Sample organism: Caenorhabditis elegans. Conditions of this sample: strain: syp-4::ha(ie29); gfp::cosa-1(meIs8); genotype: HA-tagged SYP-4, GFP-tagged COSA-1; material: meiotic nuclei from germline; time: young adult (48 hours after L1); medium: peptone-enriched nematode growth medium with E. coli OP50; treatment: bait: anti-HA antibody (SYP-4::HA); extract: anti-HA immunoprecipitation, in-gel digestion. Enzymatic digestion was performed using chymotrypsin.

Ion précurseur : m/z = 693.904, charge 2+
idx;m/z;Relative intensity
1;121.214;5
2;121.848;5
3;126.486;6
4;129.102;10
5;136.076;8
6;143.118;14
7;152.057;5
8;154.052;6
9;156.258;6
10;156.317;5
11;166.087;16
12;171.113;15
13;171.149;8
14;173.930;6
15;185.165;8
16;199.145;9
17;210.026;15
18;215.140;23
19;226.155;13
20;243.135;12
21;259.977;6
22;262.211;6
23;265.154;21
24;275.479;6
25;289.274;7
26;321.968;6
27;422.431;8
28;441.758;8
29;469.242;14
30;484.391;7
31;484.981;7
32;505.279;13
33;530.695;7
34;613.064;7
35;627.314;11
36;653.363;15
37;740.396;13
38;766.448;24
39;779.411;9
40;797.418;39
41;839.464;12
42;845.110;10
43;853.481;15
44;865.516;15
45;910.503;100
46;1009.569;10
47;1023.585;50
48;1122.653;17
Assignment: AVSPQDKAIIVVF (0.99)
Monoisotopic mass: 1385.7919 Da | Matched intensity: 50% | Bond coverage: 6 of 12 | Source protein: Fungal lipase-type domain-containing protein (CELE_T21H3.1, H2KZV5) | Peptide ends: one end was not made by the enzyme
Ions assigned: 143.118 -> a2; 166.087 -> y1; 171.113 -> b2; 171.149 -> int(VV-CO); 199.145 -> int(VV); 265.154 -> y2; 469.242 -> int(PQDK); 653.363 -> int(PQDKAI); 779.411 -> b8-H2O; 797.418 -> b8; 910.503 -> b9; 1023.585 -> b10; 1122.653 -> b11